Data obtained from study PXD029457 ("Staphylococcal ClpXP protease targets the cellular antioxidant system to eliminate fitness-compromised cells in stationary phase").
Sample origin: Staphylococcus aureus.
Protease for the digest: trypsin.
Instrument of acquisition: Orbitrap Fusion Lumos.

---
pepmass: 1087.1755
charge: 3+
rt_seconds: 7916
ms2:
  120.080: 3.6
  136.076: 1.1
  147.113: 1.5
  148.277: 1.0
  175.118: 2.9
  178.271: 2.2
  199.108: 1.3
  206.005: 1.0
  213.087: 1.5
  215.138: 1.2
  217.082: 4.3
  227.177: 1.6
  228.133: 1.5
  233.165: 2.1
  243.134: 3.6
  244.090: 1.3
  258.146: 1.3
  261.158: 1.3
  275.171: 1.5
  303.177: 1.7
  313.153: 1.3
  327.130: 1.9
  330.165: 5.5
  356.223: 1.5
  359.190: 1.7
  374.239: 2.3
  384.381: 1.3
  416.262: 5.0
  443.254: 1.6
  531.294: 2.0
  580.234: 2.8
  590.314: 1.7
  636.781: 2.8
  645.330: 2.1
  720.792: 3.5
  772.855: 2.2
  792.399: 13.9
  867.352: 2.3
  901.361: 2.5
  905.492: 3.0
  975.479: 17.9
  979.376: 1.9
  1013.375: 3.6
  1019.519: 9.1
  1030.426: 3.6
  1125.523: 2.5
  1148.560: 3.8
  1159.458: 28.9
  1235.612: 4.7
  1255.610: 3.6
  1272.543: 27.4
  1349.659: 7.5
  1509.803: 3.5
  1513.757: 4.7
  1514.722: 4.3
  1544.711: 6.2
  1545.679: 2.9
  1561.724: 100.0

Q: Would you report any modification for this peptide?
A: None to report.

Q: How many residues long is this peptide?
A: The peptide is 27 residues long.

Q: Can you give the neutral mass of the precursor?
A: Taking the proton mass 1.00728 off the m/z and then multiplying by 3 gives 3258.505 Da.

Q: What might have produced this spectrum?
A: YPESYNFEELIEAIPDNSENIFNDIQR 0.99

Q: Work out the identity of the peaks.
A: 175.118 y1 +R | 303.177 y2 +Q | 416.262 y3 +I | 531.294 y4 +D | 645.330 y5 +N | 792.399 y6 +F | 905.492 y7 +I | 1019.519 y8 +N | 1148.560 y9 +E | 1235.612 y10 +S | 1349.659 y11 +N | 1561.724 y13 +PD | 901.361 b7 | 1030.426 b8 +E | 1159.458 b9 +E | 1272.543 b10 +L | 1544.711 y13-NH3 | 772.855 y13-NH3²⁺ | 1013.375 b8-NH3 | 213.087 int(PD) | 215.138 int(EL-CO) | 217.082 int(ES) | 227.177 int(LI) | 228.133 int(NI) | 233.165 int(IF-CO) | 243.134 int(EL) | 261.158 int(IF) | 327.130 int(PDN) | 120.080 imm F | 136.076 imm Y